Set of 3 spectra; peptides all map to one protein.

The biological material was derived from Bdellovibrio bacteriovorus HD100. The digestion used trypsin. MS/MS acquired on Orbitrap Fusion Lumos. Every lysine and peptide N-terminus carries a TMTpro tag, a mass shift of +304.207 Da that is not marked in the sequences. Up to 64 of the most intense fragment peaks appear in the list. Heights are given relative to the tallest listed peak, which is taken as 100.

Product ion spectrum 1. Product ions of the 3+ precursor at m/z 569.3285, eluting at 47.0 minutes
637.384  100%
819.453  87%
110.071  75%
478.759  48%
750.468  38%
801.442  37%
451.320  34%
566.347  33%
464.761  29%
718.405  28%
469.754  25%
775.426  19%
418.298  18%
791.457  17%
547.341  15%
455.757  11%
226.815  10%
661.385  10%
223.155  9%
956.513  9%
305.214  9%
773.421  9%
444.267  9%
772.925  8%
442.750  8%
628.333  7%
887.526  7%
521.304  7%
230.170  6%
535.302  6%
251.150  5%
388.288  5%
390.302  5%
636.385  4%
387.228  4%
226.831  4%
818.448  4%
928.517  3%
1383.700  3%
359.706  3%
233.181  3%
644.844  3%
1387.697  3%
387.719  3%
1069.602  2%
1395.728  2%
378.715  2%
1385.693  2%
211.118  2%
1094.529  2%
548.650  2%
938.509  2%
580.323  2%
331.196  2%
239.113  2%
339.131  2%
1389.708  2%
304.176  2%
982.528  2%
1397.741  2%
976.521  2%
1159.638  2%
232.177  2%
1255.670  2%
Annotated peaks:
| m/z | ion |
|---|---|
| 637.384 | y3 |
| 819.453 | b5 |
| 110.071 | immonium H |
| 478.759 | b6++ |
| 750.468 | y4 |
| 801.442 | b5-H2O |
| 451.320 | y1 |
| 566.347 | y2 |
| 718.405 | b4 |
| 469.754 | b6-H2O++ |
| 418.298 | b1 |
| 791.457 | a5 |
| 547.341 | b2 |
| 661.385 | b3 |
| 223.155 | int. HI-CO |
| 956.513 | b6 |
| 305.214 | tag ion |
| 444.267 | y5++ |
| 628.333 | b9++ |
| 887.526 | y5 |
| 535.302 | b7++ |
| 251.150 | int. HI |
| 390.302 | a1 |
| 928.517 | a6 |
| 644.844 | y9++ |
| 1069.602 | b7 |
| 211.118 | int. TH-CO |
| 938.509 | b6-H2O |
| 580.323 | y8++ |
| 239.113 | int. TH |
| 1159.638 | y8 |
| 1255.670 | b9 |
Potential peptides: {"IENGTHIADK": "almost certain"}

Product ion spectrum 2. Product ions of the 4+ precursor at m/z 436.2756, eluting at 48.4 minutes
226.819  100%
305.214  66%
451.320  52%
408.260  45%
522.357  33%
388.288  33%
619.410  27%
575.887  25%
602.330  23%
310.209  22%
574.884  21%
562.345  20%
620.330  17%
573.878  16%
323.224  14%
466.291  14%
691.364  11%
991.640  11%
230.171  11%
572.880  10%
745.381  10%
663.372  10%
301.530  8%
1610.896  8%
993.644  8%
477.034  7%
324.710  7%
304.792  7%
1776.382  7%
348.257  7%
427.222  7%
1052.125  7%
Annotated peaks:
| m/z | ion |
|---|---|
| 305.214 | tag ion |
| 451.320 | y1 |
| 408.260 | a1 |
| 522.357 | y2 |
| 619.410 | y3 |
| 602.330 | b3-H2O |
| 310.209 | y3++ |
| 562.345 | b5++ |
Potential peptides: {"MPSAKPAK": "almost certain"}

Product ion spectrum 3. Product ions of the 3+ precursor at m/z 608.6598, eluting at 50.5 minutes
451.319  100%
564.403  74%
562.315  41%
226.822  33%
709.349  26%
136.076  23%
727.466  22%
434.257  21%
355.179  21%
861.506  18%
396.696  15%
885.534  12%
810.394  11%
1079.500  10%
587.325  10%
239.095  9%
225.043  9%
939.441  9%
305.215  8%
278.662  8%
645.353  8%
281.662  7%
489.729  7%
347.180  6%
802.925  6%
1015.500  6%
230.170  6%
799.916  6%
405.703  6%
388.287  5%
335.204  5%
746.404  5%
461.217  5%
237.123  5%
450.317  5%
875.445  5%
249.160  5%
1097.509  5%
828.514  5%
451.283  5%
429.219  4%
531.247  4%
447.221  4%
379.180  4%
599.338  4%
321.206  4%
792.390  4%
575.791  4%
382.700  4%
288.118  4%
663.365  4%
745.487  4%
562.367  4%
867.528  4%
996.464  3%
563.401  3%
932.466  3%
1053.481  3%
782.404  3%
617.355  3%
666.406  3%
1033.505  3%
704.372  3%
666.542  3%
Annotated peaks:
| m/z | ion |
|---|---|
| 451.319 | y1 |
| 564.403 | y2 |
| 562.315 | b2 |
| 709.349 | b3 |
| 136.076 | immonium Y |
| 727.466 | y3 |
| 434.257 | b1 |
| 885.534 | y5 |
| 810.394 | b4 |
| 1079.500 | b7-H2O |
| 587.325 | precursor-CH4SO+++ |
| 939.441 | b5 |
| 305.215 | tag ion |
| 645.353 | b3-CH4SO |
| 746.404 | b4-CH4SO |
| 875.445 | b5-CH4SO |
| 1097.509 | b7 |
| 828.514 | y4 |
| 792.390 | b4-H2O |
| 288.118 | int. TEG |
| 867.528 | y5-H2O |
| 996.464 | b6 |
| 932.466 | b6-CH4SO |
| 782.404 | a4 |
| 1033.505 | b7-CH4SO |
Potential peptides: {"EQM[Oxidation]TEGTYLK": "almost certain"}

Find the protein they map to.
Chemotaxis protein (Bd0663, Q6MQ24).

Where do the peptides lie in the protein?
EQMTEGTYLK (151-160), IENGTHIADK (389-398), MPSAKPAK (496-503).

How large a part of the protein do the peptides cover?
Coverage = 28/549 residues = 5%.